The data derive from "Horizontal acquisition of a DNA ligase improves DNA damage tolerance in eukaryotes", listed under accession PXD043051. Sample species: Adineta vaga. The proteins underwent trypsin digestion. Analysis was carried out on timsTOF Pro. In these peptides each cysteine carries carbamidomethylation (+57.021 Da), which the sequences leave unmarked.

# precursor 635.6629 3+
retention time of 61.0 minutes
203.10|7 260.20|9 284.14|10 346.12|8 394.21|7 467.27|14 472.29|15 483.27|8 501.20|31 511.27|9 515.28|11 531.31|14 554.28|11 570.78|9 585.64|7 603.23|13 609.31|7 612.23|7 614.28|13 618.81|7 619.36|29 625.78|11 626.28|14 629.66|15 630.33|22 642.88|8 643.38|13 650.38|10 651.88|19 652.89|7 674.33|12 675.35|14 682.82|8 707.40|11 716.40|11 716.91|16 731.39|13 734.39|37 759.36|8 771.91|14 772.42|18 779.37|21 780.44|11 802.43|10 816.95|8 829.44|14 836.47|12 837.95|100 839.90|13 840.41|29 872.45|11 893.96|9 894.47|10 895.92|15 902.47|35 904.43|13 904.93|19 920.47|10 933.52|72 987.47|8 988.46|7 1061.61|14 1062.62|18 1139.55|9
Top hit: TEDQEQLKPWNLYLK [0.99]
Modifications: none; Elemental formula: C87H133N21O27; Intensity explained: 52%; Backbone bonds with an ion: 10 of 14; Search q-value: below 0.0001; Neutral mass: 1903.967 Da; Stretches of unproven order: Q6-L7, N11-Y13, L14-K15
Peaks accounted for:
m/z 203.10: a2
m/z 260.20: y2
m/z 284.14: internal PW
m/z 346.12: b3
m/z 467.27: y7²⁺
m/z 501.20: internal DQEQ
m/z 531.31: y8²⁺
m/z 603.23: b5
m/z 629.66: precursor-H2O³⁺
m/z 643.38: y10-NH3²⁺
m/z 650.38: y5
m/z 651.88: y10²⁺
m/z 674.33: internal PWNLY
m/z 707.40: y11-H2O²⁺
m/z 716.40: y11²⁺
m/z 716.91: y11²⁺ iso1
m/z 771.91: y12-NH3²⁺
m/z 780.44: y12²⁺
m/z 829.44: y13-NH3²⁺
m/z 836.47: y6
m/z 837.95: y13²⁺
m/z 893.96: y14-NH3²⁺
m/z 902.47: y14²⁺
m/z 933.52: y7
m/z 1061.61: y8
m/z 1062.62: y8 iso1